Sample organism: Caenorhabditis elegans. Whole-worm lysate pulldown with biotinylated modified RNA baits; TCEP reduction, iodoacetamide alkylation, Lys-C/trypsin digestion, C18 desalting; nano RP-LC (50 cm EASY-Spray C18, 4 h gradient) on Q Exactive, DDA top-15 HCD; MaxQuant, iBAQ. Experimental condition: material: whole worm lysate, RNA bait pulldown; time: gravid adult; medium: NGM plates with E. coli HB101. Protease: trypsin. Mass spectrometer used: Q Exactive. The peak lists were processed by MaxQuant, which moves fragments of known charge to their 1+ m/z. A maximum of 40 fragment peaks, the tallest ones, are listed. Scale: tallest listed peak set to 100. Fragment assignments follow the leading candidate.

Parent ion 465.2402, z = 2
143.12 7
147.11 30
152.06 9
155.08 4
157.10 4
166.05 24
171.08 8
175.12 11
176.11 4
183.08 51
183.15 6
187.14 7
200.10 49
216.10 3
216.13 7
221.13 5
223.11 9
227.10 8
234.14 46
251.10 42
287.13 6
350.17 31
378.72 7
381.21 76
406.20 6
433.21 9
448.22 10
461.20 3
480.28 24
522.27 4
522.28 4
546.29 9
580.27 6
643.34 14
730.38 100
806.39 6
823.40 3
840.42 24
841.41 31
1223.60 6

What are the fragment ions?
147.11 (y1 +K), 234.14 (y2 +S), 381.21 (y3 +F), 480.28 (y4 +V), 643.34 (y5 +Y), 730.38 (y6 +S), 200.10 (b2 +AQ), 287.13 (b3 +S), 216.13 (y2-18), 840.42 (y7-18), 841.41 (y7-17), 183.08 (b2-17), 216.10 (int(QS)), 223.11 (int(SY-28)), 251.10 (int(SY)), 350.17 (int(SYV))

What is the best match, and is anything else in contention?
AQSYVFSK
Assignment confidence: firm
Other possibilities: n/a

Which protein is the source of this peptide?
K Homology domain-containing protein (imph-1, K8FE02), residues 678 to 685.

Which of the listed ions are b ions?
b2 and b3.

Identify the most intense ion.
m/z 730.38 is assigned as y6, that is, the last 6 residues (SYVFSK), charge 1+.